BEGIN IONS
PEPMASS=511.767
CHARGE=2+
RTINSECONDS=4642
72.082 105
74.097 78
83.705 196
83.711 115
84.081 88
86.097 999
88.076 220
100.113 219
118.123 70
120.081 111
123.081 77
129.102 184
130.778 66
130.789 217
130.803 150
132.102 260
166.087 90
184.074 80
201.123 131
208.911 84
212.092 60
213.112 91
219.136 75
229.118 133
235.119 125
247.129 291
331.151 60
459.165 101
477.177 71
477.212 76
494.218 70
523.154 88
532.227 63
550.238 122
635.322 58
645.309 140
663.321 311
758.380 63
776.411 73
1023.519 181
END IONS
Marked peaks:
86.097  L/I immonium
663.321  b6
247.129  y2
132.102  y1
645.309  b6-H2O
229.118  y2-H2O
235.119  b2
550.238  b5
776.411  b7
532.227  b5-H2O
331.151  b3-H2O
Likeliest peptide: HPNSNLLDL
Assignment confidence: 0.99
Modified residues: none; Formula: C44H71N13O15; Taxon: Homo sapiens

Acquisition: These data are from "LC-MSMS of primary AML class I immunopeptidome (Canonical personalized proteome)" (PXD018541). Sample species: Homo sapiens. Enzyme: none (no digestion step). The instrument in this experiment was Q Exactive HF.